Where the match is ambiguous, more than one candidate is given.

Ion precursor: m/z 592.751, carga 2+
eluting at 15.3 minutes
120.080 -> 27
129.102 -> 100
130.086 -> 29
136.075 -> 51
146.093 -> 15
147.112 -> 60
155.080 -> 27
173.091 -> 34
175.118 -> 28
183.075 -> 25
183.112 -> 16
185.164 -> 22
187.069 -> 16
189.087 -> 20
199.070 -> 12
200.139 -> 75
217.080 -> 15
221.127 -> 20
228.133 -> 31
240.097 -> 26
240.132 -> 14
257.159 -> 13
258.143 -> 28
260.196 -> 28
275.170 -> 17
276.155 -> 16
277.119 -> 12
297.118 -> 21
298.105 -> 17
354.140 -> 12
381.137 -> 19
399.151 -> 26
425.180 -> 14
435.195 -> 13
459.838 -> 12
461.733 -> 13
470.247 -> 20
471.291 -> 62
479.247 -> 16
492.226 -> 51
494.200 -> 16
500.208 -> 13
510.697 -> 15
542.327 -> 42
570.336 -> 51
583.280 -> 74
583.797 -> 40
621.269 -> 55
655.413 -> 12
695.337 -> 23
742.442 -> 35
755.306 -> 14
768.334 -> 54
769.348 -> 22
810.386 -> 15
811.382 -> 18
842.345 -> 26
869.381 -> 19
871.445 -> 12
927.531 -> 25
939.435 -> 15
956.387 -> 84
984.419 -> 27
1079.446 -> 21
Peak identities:
147.112 y1 +K
276.155 y2 +E
492.226 y4 +SE
621.269 y5 +E
768.334 y6 +F
869.381 y7 +T
435.195 y7^2+
984.419 y8 +D
129.102 y1-H2O
130.086 y1-NH3
258.143 y2-H2O
183.075 b2-H2O
298.105 b3-H2O
399.151 b4-H2O
173.091 a2
120.080 imm F
Peptide: EADTFESEEK 99%
Modified residues: none; Cleavages seen: 7 of 9; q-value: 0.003; Taxon: Caenorhabditis elegans; Measured neutral mass: 1183.487 Da; Residues whose order the peaks leave open: E1-A2, S7-E8

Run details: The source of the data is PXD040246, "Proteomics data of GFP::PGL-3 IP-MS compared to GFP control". The biological source of the sample is Caenorhabditis elegans. Recorded for this sample: material: embryos; treatment: heat stress (26 °C); extract: GFP-Trap immunoprecipitation. Digestion was done with trypsin. Spectra from Orbitrap Exploris 480, fragmentation method HCD.